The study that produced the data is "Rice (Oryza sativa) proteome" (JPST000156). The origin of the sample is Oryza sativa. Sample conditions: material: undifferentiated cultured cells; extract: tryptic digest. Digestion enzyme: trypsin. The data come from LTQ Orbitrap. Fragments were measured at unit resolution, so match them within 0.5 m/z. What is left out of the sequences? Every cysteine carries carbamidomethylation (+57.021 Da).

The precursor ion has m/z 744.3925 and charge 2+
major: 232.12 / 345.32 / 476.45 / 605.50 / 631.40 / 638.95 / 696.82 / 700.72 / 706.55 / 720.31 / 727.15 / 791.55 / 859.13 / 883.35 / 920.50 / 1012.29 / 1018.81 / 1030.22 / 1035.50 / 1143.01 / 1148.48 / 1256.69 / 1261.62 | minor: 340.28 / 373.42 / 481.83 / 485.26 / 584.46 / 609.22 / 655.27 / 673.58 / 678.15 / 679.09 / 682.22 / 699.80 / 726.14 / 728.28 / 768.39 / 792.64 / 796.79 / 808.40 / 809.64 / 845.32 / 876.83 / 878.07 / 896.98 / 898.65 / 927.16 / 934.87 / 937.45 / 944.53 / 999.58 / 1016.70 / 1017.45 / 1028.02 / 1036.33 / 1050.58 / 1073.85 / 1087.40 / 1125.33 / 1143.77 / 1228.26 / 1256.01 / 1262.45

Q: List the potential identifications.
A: LLILDEADEMLGR, 99%

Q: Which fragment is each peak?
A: 232.12 -> y2 | 340.28 -> b3 | 345.32 -> y3 | 476.45 -> y4 | 605.50 -> y5 | 631.40 -> y11++ | 720.31 -> y6 | 768.39 -> b7 | 791.55 -> y7 | 792.64 -> y7 M+1 | 883.35 -> b8 | 920.50 -> y8 | 1012.29 -> b9 | 1017.45 -> y9-H2O | 1035.50 -> y9 | 1036.33 -> y9 M+1 | 1148.48 -> y10 | 1256.69 -> b11 | 1261.62 -> y11 | 1262.45 -> y11 M+1

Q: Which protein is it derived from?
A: Eukaryotic initiation factor 4A-III homolog A (EIF4A3A, Q5VNM3), residues 176 to 188 (not unique: other genes encoding it, 2).

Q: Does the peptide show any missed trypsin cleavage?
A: None present.

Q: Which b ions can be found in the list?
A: b3, b7, b8, b9 and b11.